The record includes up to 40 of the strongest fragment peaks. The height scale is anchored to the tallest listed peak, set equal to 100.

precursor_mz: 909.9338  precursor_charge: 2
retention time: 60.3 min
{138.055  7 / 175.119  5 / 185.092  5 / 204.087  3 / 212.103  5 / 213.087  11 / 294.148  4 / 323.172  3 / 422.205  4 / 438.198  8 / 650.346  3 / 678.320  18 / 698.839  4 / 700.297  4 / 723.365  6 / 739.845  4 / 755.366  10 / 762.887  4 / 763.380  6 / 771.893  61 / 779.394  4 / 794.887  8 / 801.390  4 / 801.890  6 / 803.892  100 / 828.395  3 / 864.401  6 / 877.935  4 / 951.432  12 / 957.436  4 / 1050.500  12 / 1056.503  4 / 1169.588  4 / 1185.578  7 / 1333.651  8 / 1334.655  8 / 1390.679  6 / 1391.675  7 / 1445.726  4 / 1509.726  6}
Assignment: PDPPQDLVEKYDQM(ox)K (confidence 0.99)
PTMs: oxidation on M14; Formula: C79H123N19O28S; Precursor mass error: +1.4 ppm; Share of listed intensity explained: 65%; Cleavages seen: 9 of 14; Protein match: Apolipoprotein A-II (apoa2, A0A8P4KSP4); Protein's organism: Dicentrarchus labrax; Cleavage: one end was not made by the enzyme
Matched peaks:
{138.055  7 (?) / 175.119  5 (?) / 185.092  5 (a2) / 204.087  3 (?) / 212.103  5 (?) / 213.087  11 (b2) / 294.148  4 (y2) / 323.172  3 (int. PPQ) / 422.205  4 (y3) / 438.198  8 (int. DPPQ) / 650.346  3 (int. PPQDLV) / 678.320  18 (?) / 698.839  4 (?) / 700.297  4 (y5) / 723.365  6 (y12-CH4SO^2) / 739.845  4 (?) / 755.366  10 (y12^2) / 762.887  4 (?) / 763.380  6 (?) / 771.893  61 (y13-CH4SO^2) / 779.394  4 (?) / 794.887  8 (y13-H2O^2) / 801.390  4 (?) / 801.890  6 (?) / 803.892  100 (y13^2) / 828.395  3 (y6) / 864.401  6 (?) / 877.935  4 (precursor-CH4SO^2) / 951.432  12 (?) / 957.436  4 (y7) / 1050.500  12 (?) / 1056.503  4 (y8) / 1169.588  4 (y9) / 1185.578  7 (?) / 1333.651  8 (?) / 1334.655  8 (?) / 1390.679  6 (?) / 1391.675  7 (?) / 1445.726  4 (y12-CH4SO) / 1509.726  6 (y12)}

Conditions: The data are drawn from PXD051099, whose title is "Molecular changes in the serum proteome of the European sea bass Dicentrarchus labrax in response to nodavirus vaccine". Organism: Dicentrarchus labrax. Sample details: material: blood serum. Proteins were subjected to digestion with trypsin. Spectra from Orbitrap Exploris 480.